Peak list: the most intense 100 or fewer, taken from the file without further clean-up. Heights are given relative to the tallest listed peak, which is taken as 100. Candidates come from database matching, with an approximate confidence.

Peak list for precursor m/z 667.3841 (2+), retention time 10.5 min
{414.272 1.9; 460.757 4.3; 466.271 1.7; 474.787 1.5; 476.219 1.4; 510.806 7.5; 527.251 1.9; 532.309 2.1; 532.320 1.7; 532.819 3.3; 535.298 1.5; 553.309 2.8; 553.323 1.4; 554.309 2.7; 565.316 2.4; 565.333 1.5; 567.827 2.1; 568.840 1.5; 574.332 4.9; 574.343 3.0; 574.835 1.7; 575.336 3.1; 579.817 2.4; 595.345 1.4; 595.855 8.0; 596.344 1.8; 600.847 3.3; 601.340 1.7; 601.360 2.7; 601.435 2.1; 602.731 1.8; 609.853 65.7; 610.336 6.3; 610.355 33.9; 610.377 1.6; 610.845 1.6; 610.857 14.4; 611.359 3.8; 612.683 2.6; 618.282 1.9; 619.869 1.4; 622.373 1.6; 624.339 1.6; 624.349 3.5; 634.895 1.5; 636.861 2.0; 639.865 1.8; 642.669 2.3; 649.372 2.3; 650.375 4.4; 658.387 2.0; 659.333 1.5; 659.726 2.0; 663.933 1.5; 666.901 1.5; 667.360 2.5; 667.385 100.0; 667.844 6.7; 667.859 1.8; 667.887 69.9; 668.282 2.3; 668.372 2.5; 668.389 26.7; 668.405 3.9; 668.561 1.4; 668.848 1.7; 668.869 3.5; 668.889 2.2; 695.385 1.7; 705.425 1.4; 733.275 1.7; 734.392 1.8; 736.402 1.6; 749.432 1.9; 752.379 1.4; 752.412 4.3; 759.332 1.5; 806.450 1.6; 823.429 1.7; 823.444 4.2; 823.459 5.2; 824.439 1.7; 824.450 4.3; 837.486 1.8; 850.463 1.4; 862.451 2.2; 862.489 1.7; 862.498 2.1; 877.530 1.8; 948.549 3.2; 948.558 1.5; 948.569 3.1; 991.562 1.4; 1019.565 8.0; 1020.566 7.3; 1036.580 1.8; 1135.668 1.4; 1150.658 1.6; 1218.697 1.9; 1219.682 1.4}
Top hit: AQAPKGAQAPVKAP - 99%
Theoretical neutral mass: 1332.7514 Da
Backbone bonds with an ion: 10 of 13
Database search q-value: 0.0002
Neutral mass: 1332.754 Da
Order taken from the database: A1-Q2, P4-G6
Peaks accounted for: 667.385 = precursor²⁺; 667.887 = precursor²⁺+i; 609.853 = b13²⁺; 610.355 = b13²⁺+i; 668.389 = precursor²⁺+2i; 610.857 = b13²⁺+2i; 1019.565 = b11; 1020.566 = b11+i; 574.332 = b12²⁺; 460.757 = b10²⁺; 752.412 = b8; 824.450 = b9+i; 823.444 = b9; 611.359 = b13²⁺+3i; 624.349 = b7; 600.847 = b13-H2O²⁺; 553.309 = b6; 567.827 = y12²⁺; 658.387 = precursor-H2O²⁺; 1218.697 = b13; 414.272 = y4; 734.392 = b8-H2O; 532.320 = y11²⁺; 574.835 = b12²⁺+i; 601.340 = b13-NH3²⁺; 535.298 = b6-H2O; 565.333 = y6-NH3

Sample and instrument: Sampled organism(s): Mus musculus. Sample conditions: material: liver; extract: endogenous peptide extract. Protease treatment was omitted before the peptides were measured. The data come from timsTOF HT.